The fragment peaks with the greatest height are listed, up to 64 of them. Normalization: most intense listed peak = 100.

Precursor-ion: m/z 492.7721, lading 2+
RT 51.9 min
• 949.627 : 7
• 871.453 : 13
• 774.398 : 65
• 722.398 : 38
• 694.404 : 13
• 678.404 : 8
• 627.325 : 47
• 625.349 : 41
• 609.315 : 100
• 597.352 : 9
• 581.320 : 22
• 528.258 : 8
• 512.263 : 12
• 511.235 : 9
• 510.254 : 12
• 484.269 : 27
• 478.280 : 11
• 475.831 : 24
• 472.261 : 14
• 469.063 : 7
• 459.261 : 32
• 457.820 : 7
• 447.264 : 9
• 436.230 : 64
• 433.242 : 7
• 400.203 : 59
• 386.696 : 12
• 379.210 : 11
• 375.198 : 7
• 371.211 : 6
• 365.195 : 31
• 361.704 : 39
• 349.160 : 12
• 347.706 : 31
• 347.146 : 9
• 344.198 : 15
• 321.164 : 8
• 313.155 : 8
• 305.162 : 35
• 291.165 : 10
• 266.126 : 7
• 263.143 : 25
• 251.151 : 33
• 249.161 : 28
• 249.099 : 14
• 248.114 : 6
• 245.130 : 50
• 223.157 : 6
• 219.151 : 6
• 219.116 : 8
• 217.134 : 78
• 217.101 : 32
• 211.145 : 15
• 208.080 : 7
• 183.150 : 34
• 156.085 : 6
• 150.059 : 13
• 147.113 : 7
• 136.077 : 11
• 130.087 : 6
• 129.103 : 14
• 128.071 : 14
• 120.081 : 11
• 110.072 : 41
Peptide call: IPFVQHLM, 99%
Formula: C47H73N11O10S | Calculated monoisotopic mass: 983.5263 Da | Share of listed intensity explained: 54% | Protein match: Biotin--protein ligase (HLCS, P50747) | Protein positions: 538-545 | Precursor neutral mass: 983.530 Da
Interpreted peaks:
- int PFVQH, 609.315
- y6, 774.398
- y7++, 436.230
- y3, 400.203
- y2-H2O, 245.130
- y5, 627.325
- imm. H, 110.072
- b6++, 361.704
- b6, 722.398
- a2, 183.150
- int VQH, 365.195
- y2, 263.143
- int PFV, 344.198
- b2, 211.145
- a6, 694.404
- y7, 871.453
- y1, 150.059
- int FVQH, 512.263
- y4-H2O, 510.254
- int VQHL, 478.280
- int QHL, 379.210
- imm. F, 120.081
- y4-NH3, 511.235
- y4, 528.258

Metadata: This sample is of Homo sapiens origin. The fragmentation method was HCD.